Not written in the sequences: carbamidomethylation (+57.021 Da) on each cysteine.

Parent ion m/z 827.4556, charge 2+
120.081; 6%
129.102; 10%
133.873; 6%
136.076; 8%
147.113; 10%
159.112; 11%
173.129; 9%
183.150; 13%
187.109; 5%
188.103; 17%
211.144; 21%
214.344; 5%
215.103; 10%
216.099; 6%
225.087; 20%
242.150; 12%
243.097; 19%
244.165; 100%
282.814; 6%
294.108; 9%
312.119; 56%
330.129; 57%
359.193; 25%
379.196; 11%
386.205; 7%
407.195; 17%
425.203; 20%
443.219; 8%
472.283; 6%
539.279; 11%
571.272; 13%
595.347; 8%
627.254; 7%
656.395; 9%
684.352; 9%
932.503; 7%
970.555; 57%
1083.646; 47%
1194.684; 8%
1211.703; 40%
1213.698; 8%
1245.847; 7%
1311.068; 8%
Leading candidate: [+42.0106]-EASIQISNIALIDPK [0.85]
Mods: acetylation on the N-terminus
Formula: C73H124N18O25
Mass error: -1.1 ppm
Share of listed intensity explained: 72%
Backbone bonds with an ion: 10 of 14
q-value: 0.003
From protein: Large ribosomal subunit protein uL24 (rplX, A5FMY9)
Position in protein: 63-77
Residues whose order the peaks leave open: E1-A2, S7-I9, A10-L11
Matched peaks:
120.081; 6% = n/a
129.102; 10% = y1-H2O+
133.873; 6% = n/a
136.076; 8% = n/a
147.113; 10% = y1+
159.112; 11% = n/a
173.129; 9% = n/a
183.150; 13% = n/a
187.109; 5% = n/a
188.103; 17% = n/a
211.144; 21% = n/a
214.344; 5% = n/a
215.103; 10% = a2+
216.099; 6% = n/a
225.087; 20% = b2-H2O+
242.150; 12% = internal IQ
243.097; 19% = b2+
244.165; 100% = y2+
282.814; 6% = n/a
294.108; 9% = n/a
312.119; 56% = b3-H2O+
330.129; 57% = b3+
359.193; 25% = y3+
379.196; 11% = n/a
386.205; 7% = internal SNIA
407.195; 17% = n/a
425.203; 20% = b4-H2O+
443.219; 8% = b4+
472.283; 6% = y4+
539.279; 11% = n/a
571.272; 13% = b5+
595.347; 8% = n/a
627.254; 7% = n/a
656.395; 9% = y6+
684.352; 9% = b6+
932.503; 7% = n/a
970.555; 57% = y9+
1083.646; 47% = y10+
1194.684; 8% = y11-NH3+
1211.703; 40% = y11+
1213.698; 8% = n/a
1245.847; 7% = n/a
1311.068; 8% = n/a

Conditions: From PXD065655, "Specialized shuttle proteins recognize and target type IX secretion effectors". The material is from Flavobacterium johnsoniae. Sample conditions: strain: CJ1827 (streptomycin-resistant derivative of ATCC 17061); material: cell lysate; medium: Casitone Yeast Extract (CYE); extract: anti-GFP co-immunoprecipitation after DSSO cross-linking. Proteolytic enzyme: trypsin. Note that the instrument was Q Exactive Plus. The software merged each recognised isotope cluster into one peak at charge 1.